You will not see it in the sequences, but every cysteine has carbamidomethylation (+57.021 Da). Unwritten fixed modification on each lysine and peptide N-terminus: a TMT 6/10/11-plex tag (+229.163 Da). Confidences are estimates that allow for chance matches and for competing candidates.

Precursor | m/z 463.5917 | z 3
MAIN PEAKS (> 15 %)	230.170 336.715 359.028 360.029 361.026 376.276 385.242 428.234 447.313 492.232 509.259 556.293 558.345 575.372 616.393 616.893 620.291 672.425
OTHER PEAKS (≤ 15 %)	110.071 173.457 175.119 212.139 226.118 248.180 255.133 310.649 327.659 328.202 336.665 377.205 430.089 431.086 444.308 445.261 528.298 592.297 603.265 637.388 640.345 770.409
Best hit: M[Oxidation]DQPPQAK
Confidence in the match: 99%
Mods: oxidation on M1 | Molecular formula: C54[13C]8H103N13[15N]2O18S | Precursor error: -0.2 ppm | Cleavages seen: 7 of 7 | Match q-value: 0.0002 | Order taken from the database: none
Explained peaks: 226.12 internal QP, 230.17 cleaved tag, 328.20 y4-17^2, 336.72 y4^2, 376.28 y1, 377.21 b1, 385.24 y5^2, 428.23 b2-64, 447.31 y2, 492.23 b2, 556.29 b3-64, 558.35 y3-17, 575.37 y3, 592.30 a3, 603.27 b3-17, 620.29 b3, 672.43 y4

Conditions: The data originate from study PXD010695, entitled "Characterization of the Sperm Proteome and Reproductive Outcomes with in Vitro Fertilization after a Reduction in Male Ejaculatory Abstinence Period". Biological source: Homo sapiens. Experimental condition: material: sperm from semen; clinical group: normal. Cleavage enzyme: trypsin. Fragmentation: HCD; instrument: Orbitrap Fusion.